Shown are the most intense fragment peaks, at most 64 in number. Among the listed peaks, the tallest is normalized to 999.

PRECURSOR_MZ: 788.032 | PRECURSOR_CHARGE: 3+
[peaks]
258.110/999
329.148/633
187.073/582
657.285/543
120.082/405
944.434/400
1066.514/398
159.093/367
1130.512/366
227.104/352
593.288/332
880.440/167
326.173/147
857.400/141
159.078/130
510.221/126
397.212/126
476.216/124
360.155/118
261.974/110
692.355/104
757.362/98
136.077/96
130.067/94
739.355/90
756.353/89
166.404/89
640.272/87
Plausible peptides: {"DAAAFPEVAC(+57.02)TVWSTVFMM(+15.99)GR": "55%", "DAAAFPEVAC(+57.02)TVWSTVFM(+15.99)MGR": "45%"}
Peak assignments for the leading candidate: 510.22 (y4) | 657.29 (y5 +F) | 756.35 (y6 +V) | 857.40 (y7 +T) | 944.43 (y8 +S) | 1130.51 (y9 +W) | 187.07 (b2 +DA) | 258.11 (b3 +A) | 329.15 (b4 +A) | 476.22 (b5 +F) | 593.29 (y5-CH4SO) | 692.36 (y6-CH4SO) | 880.44 (y8-CH4SO) | 1066.51 (y9-CH4SO) | 159.08 (a2) | 227.10 (int PE) | 326.17 (int PEV) | 397.21 (int PEVA) | 120.08 (imm F) | 159.09 (imm W)

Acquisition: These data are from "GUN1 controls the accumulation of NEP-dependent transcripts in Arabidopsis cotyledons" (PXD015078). Species sampled: Arabidopsis thaliana. Soluble protein extracts from 6-day-old seedlings grown on plates with or without the plastid translation inhibitor lincomycin were analysed by DDA proteomics to find chloroplast transit peptide fragments. Wild type and gun1 mutants were compared; the runs here are wild type (Col-0) only. Sample conditions: strain: Col-0; genotype: wild type; material: seedlings (cotyledons); treatment: lincomycin; time: 6 days after sowing; extract: soluble protein fraction. The peptides come from proteins digested with trypsin. MS/MS acquired on Q Exactive.